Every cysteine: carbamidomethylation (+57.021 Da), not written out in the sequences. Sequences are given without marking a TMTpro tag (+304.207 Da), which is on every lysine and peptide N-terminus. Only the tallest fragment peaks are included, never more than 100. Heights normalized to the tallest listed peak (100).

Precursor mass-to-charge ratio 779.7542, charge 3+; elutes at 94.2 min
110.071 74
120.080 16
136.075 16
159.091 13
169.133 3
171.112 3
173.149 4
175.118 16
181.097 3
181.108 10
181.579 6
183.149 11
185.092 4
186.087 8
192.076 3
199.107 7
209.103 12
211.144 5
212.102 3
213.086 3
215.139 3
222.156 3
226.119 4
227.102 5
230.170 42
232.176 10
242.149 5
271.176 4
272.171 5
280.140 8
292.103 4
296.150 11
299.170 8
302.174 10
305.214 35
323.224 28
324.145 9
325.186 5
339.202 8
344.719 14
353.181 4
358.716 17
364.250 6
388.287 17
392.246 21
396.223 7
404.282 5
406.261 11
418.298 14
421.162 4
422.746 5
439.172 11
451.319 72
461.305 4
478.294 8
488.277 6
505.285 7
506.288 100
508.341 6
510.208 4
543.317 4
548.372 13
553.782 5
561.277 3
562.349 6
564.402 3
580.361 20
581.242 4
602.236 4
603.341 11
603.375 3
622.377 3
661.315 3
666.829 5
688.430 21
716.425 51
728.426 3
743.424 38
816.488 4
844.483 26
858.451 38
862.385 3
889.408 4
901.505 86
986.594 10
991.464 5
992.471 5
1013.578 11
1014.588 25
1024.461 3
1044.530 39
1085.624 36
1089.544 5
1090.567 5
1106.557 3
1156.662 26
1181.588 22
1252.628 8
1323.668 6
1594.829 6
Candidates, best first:
#1 SNPIQGLAAHWDYEK (0.99)
Modified residues: only the fixed ones; Molecular formula: C94[13C]14H163N23[15N]4O30; Matched intensity: 71%; From protein: Cytochrome c oxidase subunit 4 isoform 2, mitochondrial (Cox4i2, Q91W29); Location: 153-167; Order not shown by the fragments: none
Assignments:
451.319 y1
580.361 y2
743.424 y3
858.451 y4
1044.530 y5
1181.588 y6
1252.628 y7
1323.668 y8
392.246 b1
506.288 b2
603.341 b3
716.425 b4
844.483 b5
901.505 b6
1014.588 b7
1085.624 b8
1156.662 b9
1594.829 b12
562.349 y2-H2O
488.277 b2-H2O
364.250 a1
478.294 a2
688.430 a4
816.488 a5
986.594 a7
171.112 internal GL
181.108 internal AH-CO
183.149 internal PI-CO
186.087 internal QG
209.103 internal AH
211.144 internal PI
212.102 internal NP
242.149 internal IQ
280.140 internal AAH
296.150 internal HW-CO
299.170 internal IQG
324.145 internal HW
325.186 internal NPI
339.202 internal PIQ
396.223 internal PIQG
439.172 internal HWD
510.208 internal AHWD
602.236 internal HWDY
110.071 H immonium
136.075 Y immonium
159.091 W immonium
305.214 tag ion

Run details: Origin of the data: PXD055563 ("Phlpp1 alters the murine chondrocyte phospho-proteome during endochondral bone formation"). Sample: Mus musculus. Recorded for this sample: material: chondrocytes; extract: total protein (unenriched); fraction: 09. Proteins were digested with trypsin. Instrument of acquisition: Orbitrap Fusion Lumos.